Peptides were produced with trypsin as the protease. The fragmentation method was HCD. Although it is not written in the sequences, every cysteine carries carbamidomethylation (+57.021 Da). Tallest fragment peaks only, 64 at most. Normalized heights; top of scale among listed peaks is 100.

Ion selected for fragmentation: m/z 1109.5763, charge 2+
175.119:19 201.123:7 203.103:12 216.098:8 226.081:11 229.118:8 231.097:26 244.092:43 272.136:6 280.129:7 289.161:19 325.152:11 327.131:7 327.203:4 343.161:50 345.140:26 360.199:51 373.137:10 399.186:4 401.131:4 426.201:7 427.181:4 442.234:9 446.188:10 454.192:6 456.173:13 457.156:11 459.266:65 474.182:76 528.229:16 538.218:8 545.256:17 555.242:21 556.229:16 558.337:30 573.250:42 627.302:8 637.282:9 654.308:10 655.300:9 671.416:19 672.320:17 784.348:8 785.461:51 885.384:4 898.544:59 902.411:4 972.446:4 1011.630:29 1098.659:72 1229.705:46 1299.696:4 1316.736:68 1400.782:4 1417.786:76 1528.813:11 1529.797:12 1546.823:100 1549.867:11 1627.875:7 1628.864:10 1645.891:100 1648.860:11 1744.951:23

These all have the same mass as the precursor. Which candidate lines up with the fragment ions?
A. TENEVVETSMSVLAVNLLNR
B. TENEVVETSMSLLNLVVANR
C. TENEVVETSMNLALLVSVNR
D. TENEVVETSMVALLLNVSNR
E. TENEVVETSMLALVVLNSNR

The answer is B.

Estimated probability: 99%
Assignments:
y_14: 1546.823
y_15: 1645.891
b_4: 474.182
y_13: 1417.786
y_10: 1098.659
y_12: 1316.736
y_4: 459.266
y_8: 898.544
y_3: 360.199
y_7: 785.461
internal NEV: 343.161
y_11: 1229.705
internal EN: 244.092
b_5: 573.250
y_5: 558.337
y_9: 1011.630
b_2: 231.097
b_3: 345.140
y_16: 1744.951
b_5-H2O: 555.242
y_6: 671.416
y_1: 175.119
y_2: 289.161
a_5: 545.256
b_6: 672.320
b_5-NH3: 556.229
b_4-H2O: 456.173
y_14-NH3: 1529.797
a_2: 203.103
b_4-NH3: 457.156
y_14-H2O: 1528.813
internal EN-H2O: 226.081
internal NEV-H2O: 325.152
internal ENE: 373.137
a_4: 446.188
y_15-NH3: 1628.864
b_6-H2O: 654.308
internal EV: 229.118
internal EN-CO: 216.098
y_15-H2O: 1627.875
b_3-H2O: 327.131
internal SL: 201.123
y_2-NH3: 272.136
b_8: 902.411
y_12-NH3: 1299.696
b_8-NH3: 885.384
internal NLV: 327.203